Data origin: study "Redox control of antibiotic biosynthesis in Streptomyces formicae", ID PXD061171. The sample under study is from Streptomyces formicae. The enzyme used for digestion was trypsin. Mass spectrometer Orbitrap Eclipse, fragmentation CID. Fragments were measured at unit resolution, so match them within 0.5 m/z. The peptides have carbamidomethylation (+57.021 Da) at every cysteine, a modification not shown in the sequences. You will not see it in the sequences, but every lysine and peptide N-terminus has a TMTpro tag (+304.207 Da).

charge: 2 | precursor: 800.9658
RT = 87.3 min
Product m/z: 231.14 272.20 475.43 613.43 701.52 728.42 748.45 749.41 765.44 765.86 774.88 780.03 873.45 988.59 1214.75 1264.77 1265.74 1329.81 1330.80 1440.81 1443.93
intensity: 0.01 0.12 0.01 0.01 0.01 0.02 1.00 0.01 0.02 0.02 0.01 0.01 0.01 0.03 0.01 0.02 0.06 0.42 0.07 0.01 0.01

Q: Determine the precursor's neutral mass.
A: (m/z − 1.00728) × 2 = 1599.917 Da.

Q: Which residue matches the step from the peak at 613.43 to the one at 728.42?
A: Peak-to-peak difference 114.99; matches aspartate (D), residue mass 115.03.

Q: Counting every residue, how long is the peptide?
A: Residues: 12.

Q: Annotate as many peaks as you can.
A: {"y2": 272.20, "b2": 475.43, "y5": 613.43, "b4": 701.52, "y6": 728.42, "b7": 988.59, "b9": 1214.75, "b10": 1329.81, "b10 isotope": 1330.80}

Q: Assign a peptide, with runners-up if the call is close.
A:
- AVLLGDDLIDPR [0.99]